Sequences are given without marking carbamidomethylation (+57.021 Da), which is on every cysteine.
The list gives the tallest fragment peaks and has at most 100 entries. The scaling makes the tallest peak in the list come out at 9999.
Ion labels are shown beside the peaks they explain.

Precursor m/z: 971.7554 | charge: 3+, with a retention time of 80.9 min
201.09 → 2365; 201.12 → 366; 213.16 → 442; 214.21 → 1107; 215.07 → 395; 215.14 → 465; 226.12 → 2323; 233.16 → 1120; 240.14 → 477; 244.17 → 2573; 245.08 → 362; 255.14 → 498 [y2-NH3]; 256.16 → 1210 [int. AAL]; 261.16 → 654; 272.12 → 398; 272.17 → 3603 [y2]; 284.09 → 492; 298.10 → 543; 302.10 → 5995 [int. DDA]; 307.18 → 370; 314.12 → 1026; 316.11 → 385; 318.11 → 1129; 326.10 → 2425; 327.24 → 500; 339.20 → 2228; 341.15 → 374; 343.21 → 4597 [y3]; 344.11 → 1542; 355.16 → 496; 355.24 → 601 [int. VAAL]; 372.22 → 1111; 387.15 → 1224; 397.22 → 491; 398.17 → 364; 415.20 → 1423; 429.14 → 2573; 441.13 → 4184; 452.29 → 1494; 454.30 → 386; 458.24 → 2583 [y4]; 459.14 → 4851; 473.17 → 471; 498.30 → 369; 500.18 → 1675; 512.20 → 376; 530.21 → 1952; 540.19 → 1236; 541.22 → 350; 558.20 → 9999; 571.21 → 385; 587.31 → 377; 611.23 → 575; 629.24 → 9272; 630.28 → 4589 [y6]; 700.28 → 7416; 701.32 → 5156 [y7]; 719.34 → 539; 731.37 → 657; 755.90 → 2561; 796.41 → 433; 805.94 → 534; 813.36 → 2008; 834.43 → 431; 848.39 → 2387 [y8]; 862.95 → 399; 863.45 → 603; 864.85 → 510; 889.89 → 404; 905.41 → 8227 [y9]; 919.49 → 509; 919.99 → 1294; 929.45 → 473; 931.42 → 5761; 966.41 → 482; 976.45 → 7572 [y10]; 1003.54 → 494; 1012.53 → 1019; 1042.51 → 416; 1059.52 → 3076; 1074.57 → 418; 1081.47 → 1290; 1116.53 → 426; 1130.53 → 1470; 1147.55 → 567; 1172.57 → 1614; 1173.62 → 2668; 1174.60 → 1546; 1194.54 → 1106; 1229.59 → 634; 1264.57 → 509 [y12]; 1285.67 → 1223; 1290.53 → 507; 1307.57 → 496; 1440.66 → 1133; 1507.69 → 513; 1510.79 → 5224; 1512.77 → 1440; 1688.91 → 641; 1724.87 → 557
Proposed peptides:
1) CDDEVAALVVDNGSGM[Oxidation]CKAGFAGDDAPR [probable]
Modifications: oxidation on M16; Theoretical neutral mass: 2912.2375 Da; Mass error: +2.4 ppm; Bonds covered: 9 of 27; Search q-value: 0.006; Source protein: Actin (DPMN_146333, A0A9D4F5N1); Species: Dreissena polymorpha; Neutral mass: 2912.244 Da; Residues whose order the peaks leave open: C1-M16, C17-K18, G23-D24, P27-R28

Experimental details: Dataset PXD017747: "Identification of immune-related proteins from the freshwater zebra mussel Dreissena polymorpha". The sample under study is from Dreissena polymorpha. Peptides were produced with trypsin as the protease. Instrument used: Q Exactive HF.